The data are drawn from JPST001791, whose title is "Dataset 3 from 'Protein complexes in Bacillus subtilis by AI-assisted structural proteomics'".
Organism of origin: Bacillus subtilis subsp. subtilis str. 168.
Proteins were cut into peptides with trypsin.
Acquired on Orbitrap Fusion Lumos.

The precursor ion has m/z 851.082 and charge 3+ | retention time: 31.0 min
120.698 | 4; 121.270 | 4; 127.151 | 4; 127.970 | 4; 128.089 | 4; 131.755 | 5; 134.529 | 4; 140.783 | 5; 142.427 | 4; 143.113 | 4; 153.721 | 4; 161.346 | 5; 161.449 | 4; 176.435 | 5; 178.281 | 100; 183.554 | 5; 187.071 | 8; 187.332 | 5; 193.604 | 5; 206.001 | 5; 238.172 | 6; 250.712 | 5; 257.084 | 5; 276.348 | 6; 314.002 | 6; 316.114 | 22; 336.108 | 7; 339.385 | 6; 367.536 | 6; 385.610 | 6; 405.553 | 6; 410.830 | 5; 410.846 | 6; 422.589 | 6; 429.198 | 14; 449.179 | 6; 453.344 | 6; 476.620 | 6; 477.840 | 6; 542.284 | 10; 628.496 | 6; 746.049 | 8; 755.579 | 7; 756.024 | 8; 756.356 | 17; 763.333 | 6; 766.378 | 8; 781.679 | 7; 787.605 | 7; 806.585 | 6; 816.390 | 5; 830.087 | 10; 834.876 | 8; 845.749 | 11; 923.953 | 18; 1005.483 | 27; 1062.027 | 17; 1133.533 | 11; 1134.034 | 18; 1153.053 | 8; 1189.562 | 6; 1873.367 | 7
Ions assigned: y6 766.378, y16²⁺ 923.953, y17²⁺ 1005.483, y18²⁺ 1062.027, y19³⁺ 746.049, b2 187.071, b3 316.114, b4 429.198, b5 542.284
What it could be:
1. DAEIIYGHNATTKEELTTM[+15.9949]IER 0.90
Molecular formula: C108H175N29O40S
Intensity explained: 24%
Protein's organism: Bacillus subtilis
Neutral mass: 2550.224 Da
Order not fixed by the main ion series: D1-A2, G7-L16, T17-R22